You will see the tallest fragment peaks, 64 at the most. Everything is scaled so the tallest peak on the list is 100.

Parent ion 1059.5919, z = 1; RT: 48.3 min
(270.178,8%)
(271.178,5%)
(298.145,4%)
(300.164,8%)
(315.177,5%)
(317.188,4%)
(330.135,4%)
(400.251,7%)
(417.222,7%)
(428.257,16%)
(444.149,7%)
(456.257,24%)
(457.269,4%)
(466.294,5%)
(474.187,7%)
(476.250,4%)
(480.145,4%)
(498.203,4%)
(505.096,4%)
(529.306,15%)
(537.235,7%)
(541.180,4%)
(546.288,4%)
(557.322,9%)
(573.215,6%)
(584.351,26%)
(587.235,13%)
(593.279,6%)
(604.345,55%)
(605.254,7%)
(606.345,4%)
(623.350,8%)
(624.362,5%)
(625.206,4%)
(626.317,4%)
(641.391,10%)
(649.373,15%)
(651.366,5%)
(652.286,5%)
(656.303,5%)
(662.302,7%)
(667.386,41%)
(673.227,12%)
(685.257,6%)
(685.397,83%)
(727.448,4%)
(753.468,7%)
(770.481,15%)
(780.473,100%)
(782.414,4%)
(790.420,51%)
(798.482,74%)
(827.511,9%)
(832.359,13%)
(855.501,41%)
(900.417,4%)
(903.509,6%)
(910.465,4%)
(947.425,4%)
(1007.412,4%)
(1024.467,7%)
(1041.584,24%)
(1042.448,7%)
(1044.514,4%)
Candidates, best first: {"GVIWKTIGW": "confident"}
Error: -6.3 ppm
Bonds covered: 7 of 8
Species: Homo sapiens
Observed mass: 1058.585 Da
Residues whose order the peaks leave open: G1-V2
Peak identities: 270.178 [b3], 300.164 [int IW], 315.177 [int WK], 400.251 [int KTIG], 428.257 [a4], 456.257 [b4], 476.250 [y4], 529.306 [int IWKT], 584.351 [b5], 604.345 [y5], 667.386 [b6-H2O], 685.397 [b6], 770.481 [a7], 780.473 [b7-H2O], 790.420 [y6], 798.482 [b7], 827.511 [a8], 855.501 [b8], 903.509 [y7], 1041.584 [parent-H2O]

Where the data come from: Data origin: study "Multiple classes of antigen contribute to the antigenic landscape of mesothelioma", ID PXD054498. Species sampled: Homo sapiens. Experimental condition: material: pleural effusion cells; clinical group: epithelioid malignant pleural mesothelioma; extract: HLA class I peptides (W6/32 immunoprecipitation). The workflow contained no protease digestion step. Source instrument: Bruker Daltonics timsTOF series.